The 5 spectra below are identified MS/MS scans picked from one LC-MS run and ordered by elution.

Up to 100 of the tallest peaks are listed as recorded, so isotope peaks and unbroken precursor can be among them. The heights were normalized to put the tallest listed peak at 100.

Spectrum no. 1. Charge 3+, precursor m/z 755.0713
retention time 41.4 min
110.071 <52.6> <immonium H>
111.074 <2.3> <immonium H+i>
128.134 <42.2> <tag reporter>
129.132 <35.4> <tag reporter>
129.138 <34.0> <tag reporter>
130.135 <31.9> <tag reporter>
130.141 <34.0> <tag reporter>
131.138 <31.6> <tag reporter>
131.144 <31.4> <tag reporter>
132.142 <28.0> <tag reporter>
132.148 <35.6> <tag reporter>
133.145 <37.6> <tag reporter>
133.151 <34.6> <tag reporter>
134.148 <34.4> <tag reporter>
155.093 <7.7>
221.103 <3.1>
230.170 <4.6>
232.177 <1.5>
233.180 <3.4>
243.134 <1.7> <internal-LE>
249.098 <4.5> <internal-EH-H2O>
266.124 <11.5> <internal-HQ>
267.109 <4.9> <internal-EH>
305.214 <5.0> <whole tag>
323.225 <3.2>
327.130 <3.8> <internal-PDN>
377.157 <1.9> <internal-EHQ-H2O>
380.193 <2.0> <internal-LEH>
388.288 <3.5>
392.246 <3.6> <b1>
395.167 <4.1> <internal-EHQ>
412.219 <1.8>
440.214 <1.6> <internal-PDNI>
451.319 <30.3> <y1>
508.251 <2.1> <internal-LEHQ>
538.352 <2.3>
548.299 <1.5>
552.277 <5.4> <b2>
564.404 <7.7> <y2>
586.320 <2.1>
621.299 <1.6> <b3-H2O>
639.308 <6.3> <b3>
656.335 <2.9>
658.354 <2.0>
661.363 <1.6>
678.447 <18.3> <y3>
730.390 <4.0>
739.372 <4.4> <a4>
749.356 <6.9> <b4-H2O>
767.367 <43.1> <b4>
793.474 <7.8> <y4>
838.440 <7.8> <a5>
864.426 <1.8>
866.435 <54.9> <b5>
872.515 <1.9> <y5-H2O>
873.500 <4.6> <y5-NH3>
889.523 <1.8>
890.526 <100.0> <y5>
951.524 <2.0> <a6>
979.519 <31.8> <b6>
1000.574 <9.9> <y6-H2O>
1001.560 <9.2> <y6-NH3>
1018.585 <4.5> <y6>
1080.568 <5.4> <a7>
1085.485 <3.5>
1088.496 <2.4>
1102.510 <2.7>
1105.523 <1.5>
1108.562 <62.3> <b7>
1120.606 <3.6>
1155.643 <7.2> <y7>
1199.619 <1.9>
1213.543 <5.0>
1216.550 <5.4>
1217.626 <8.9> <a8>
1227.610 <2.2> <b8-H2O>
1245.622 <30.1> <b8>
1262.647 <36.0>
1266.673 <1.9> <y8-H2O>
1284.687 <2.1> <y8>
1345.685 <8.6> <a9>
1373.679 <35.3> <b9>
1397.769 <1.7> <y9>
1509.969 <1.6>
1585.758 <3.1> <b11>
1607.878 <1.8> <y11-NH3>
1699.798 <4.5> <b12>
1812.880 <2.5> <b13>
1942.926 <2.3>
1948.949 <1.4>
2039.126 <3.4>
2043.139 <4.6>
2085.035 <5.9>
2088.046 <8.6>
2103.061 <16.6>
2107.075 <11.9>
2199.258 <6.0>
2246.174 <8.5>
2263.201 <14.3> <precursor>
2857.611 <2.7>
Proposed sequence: [TMTpro]-SC[Carbamidomethyl]SQVLEHQPDNIK[TMTpro]
How sure: high
Modifications: a TMTpro tag on the N-terminus, carbamidomethylation on C2 and a TMTpro tag on K14 | Species: Rattus norvegicus | Observed mass: 2262.192 Da

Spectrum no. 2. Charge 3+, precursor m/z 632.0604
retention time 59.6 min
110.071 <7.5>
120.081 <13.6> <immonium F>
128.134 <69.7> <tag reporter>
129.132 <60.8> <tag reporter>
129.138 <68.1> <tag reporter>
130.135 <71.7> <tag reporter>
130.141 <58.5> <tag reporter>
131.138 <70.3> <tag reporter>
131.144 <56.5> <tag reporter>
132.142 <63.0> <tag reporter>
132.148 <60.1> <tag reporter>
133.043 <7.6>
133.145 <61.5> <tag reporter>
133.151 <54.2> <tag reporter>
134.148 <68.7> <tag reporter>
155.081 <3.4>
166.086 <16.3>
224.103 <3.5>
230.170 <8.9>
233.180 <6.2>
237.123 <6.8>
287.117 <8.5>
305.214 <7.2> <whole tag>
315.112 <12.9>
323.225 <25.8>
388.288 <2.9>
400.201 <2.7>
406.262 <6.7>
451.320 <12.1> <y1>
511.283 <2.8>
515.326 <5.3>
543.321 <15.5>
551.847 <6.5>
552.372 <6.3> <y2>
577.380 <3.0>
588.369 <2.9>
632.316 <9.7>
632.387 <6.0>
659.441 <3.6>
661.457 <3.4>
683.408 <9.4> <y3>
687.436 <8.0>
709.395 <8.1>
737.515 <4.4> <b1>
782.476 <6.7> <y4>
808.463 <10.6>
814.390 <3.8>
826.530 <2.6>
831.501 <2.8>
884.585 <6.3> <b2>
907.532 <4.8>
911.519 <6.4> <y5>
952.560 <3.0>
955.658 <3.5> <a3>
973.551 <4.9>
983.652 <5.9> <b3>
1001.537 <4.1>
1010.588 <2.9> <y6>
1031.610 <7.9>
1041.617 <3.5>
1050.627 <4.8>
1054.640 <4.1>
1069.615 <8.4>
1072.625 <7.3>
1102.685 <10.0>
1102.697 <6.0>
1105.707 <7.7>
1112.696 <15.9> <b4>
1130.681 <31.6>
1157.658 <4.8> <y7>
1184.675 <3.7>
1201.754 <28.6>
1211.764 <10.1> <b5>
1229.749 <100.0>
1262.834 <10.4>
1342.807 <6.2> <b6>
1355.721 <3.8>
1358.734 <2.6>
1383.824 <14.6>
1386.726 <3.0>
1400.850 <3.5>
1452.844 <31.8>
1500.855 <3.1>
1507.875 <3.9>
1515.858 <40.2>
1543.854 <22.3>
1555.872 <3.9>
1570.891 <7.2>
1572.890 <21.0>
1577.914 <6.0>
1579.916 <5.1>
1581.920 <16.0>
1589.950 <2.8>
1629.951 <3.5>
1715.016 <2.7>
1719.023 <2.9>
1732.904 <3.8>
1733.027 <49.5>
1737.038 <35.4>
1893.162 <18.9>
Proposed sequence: [TMTpro]-K[TMTpro]FVEVMTK[TMTpro]
How sure: fairly high
Modifications: a TMTpro tag on the N-terminus, a TMTpro tag on K1 and a TMTpro tag on K8 | Observed mass: 1893.159 Da

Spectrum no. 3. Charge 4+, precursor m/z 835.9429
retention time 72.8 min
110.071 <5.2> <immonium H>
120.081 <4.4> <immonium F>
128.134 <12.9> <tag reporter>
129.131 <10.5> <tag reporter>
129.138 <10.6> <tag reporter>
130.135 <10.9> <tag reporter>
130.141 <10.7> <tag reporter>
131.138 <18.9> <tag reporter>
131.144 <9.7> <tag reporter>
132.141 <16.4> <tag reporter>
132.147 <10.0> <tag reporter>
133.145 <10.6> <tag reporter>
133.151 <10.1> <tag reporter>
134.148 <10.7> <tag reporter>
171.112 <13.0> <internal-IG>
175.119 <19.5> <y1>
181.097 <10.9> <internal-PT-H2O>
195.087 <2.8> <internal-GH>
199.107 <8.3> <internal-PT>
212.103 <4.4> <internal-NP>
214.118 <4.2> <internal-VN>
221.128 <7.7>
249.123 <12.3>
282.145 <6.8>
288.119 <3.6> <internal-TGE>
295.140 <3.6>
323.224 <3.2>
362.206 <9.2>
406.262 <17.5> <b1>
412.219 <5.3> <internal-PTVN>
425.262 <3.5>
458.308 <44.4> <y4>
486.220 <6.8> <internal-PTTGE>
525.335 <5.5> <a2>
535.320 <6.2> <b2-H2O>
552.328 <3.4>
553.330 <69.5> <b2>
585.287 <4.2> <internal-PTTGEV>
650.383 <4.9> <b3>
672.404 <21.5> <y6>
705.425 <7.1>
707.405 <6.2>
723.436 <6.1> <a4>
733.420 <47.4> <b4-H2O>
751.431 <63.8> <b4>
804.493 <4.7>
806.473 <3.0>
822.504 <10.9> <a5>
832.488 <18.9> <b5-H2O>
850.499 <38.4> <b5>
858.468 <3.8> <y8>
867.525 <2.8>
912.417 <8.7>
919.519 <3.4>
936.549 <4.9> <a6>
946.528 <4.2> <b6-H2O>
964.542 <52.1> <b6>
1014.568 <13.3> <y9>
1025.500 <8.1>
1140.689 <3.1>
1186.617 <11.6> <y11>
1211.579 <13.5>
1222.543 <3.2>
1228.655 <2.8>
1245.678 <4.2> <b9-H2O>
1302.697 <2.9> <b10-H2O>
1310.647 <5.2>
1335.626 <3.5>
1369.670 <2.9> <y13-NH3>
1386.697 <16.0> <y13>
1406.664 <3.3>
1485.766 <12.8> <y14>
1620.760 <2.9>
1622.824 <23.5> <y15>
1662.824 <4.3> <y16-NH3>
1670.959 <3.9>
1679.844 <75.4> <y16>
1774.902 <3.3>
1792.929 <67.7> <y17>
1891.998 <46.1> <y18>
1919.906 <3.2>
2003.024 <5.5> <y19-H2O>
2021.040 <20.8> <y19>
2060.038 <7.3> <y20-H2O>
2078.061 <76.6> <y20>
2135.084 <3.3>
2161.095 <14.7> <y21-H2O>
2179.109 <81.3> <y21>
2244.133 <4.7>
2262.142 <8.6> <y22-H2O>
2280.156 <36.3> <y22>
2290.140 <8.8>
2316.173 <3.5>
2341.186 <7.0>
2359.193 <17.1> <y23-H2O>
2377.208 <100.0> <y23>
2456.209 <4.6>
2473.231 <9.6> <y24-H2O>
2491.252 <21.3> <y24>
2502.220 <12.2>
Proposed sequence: [TMTpro]-TFPTVNPTTGEVIGHVAEGDRADVDLAVR
How sure: high
Modifications: a TMTpro tag on the N-terminus | Species: Rattus norvegicus | Observed mass: 3339.742 Da

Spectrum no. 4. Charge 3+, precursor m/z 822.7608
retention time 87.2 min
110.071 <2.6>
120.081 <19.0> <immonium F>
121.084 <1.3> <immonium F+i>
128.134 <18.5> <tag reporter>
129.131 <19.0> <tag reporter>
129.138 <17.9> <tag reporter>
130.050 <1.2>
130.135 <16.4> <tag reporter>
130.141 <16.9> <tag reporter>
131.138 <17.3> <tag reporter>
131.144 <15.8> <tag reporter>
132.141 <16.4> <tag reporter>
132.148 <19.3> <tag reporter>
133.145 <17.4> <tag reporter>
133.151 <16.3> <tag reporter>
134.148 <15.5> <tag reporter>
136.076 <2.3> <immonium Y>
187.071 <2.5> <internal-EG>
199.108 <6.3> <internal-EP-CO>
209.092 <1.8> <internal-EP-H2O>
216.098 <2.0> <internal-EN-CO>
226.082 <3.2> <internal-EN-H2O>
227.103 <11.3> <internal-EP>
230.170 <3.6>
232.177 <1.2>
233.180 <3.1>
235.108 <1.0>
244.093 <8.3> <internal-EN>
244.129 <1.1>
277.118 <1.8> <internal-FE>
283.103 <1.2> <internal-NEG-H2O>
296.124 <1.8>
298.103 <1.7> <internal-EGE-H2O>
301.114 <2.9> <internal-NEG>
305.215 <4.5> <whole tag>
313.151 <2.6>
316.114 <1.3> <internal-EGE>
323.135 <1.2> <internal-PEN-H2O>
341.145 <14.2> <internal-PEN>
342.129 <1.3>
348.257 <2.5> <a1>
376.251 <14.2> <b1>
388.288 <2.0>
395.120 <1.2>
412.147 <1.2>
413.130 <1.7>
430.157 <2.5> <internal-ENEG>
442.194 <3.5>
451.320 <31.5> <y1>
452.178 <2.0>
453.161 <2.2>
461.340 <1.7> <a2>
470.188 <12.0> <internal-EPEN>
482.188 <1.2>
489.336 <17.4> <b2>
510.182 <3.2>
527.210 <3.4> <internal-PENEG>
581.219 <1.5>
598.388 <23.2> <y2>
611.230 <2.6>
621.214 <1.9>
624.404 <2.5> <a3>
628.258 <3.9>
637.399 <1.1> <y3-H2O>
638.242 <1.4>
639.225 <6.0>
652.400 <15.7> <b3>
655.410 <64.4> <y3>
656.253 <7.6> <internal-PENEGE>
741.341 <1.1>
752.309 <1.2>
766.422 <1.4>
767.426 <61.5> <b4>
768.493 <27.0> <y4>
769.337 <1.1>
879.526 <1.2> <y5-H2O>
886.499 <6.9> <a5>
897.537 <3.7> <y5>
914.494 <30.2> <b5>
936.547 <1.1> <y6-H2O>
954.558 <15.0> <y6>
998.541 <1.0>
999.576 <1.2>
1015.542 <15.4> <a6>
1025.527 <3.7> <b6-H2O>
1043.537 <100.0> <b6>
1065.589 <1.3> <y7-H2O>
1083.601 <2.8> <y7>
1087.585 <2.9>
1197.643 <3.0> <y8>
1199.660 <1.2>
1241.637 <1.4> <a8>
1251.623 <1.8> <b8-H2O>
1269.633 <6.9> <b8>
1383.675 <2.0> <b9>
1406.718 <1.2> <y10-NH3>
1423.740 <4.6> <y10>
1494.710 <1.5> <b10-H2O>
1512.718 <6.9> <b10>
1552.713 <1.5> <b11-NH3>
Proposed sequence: [TMTpro]-ALYDFEPENEGELGFK[TMTpro]
How sure: high
Modifications: a TMTpro tag on the N-terminus and a TMTpro tag on K16 | Species: Rattus norvegicus | Observed mass: 2465.261 Da

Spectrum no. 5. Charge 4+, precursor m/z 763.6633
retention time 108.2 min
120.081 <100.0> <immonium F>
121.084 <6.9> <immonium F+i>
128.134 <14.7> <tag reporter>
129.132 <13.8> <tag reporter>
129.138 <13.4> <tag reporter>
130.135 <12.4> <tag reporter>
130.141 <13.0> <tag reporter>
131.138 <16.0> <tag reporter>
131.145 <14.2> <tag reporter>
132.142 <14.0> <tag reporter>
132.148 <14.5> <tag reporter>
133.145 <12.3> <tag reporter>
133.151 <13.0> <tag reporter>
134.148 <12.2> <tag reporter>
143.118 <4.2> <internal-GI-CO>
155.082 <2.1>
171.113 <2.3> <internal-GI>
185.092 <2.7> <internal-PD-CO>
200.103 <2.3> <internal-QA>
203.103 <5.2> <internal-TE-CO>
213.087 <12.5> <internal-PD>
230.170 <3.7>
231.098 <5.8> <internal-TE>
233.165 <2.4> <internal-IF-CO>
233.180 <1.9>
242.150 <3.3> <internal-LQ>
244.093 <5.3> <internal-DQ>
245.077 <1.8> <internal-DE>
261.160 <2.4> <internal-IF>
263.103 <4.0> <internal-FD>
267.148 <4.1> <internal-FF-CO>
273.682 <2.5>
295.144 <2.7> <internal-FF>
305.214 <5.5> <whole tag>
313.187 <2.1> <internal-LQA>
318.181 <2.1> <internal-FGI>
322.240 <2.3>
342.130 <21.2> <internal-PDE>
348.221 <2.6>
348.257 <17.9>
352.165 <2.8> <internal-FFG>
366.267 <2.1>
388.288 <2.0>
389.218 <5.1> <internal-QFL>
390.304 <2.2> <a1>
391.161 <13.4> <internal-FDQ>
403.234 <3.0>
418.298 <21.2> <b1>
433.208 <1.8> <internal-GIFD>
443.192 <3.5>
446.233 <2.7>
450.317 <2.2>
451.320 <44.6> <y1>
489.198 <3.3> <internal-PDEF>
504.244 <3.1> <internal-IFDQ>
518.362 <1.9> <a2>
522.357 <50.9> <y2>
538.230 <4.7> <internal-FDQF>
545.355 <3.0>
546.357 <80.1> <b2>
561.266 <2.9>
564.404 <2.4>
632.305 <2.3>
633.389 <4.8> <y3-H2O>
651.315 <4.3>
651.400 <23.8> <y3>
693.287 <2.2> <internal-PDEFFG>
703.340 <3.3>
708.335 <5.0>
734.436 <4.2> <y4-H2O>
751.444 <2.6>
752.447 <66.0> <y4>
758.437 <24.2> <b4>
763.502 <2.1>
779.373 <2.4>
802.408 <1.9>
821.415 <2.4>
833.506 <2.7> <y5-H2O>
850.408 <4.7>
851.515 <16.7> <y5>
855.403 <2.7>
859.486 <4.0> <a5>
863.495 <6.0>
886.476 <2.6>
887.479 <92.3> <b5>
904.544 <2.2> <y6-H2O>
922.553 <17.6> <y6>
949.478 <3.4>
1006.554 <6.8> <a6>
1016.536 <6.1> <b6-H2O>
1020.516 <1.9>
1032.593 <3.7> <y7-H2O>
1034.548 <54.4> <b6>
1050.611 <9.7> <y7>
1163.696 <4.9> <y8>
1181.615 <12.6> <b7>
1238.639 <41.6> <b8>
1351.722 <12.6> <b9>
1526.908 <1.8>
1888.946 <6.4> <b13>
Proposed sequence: [TMTpro]-IQPDEFFGIFDQFLQAVTEAK[TMTpro]
How sure: high
Modifications: a TMTpro tag on the N-terminus and a TMTpro tag on K21 | Species: Rattus norvegicus | Observed mass: 3050.624 Da

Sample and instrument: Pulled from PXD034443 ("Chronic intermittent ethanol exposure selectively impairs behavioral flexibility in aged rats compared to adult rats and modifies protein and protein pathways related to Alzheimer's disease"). Taxon: Rattus norvegicus. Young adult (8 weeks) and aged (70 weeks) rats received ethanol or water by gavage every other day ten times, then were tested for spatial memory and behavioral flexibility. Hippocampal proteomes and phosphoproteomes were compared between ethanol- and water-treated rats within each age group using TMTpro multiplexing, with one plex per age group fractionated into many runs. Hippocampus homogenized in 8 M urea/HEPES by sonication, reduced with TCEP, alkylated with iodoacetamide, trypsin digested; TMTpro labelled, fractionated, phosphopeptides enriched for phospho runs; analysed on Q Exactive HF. Experimental condition: material: hippocampus; time: aged (70 weeks old at start); tmt mix: ethanol gavage and water gavage rats; fraction: 20. The peptides come from proteins digested with trypsin. The instrument used was Q Exactive HF.